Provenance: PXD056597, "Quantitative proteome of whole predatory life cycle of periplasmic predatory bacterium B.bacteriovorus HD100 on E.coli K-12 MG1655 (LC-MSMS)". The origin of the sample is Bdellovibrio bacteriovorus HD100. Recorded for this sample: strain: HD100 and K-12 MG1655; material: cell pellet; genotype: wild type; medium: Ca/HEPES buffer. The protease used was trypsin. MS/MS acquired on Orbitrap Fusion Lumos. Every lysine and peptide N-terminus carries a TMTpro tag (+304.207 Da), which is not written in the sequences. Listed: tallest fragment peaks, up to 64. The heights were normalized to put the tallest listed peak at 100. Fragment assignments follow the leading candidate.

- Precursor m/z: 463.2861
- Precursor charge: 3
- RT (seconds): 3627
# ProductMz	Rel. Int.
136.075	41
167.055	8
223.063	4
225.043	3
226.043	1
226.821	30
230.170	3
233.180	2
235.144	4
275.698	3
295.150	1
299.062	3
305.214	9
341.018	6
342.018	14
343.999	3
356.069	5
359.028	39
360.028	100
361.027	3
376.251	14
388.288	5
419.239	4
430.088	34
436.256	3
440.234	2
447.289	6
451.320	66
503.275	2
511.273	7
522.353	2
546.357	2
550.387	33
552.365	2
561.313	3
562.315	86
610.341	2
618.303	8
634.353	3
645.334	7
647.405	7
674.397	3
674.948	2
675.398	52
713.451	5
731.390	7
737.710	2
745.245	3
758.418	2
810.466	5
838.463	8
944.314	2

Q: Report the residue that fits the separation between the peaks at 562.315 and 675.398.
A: Gap of 113.083 observed, consistent with residue mass 113.084 for leucine or isoleucine (L/I).

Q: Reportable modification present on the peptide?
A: No, none to report.

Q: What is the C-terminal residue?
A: K = lysine.

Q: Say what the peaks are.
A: y1 (451.320) | y2 (550.387) | y2^2 (275.698) | y3 (713.451) | b1 (376.251) | b2 (447.289) | b3 (562.315) | b4 (675.398) | b5 (838.463) | a4 (647.405) | a5 (810.466) | immonium Y (136.075) | tag ion (305.214)

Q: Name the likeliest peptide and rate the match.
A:
1. AADLYVK (very high, 98%)

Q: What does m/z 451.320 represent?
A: m/z 451.320 is due to y1, that is, the last residue (K), charge 1+.

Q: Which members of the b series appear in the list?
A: b1, b2, b3, b4 and b5.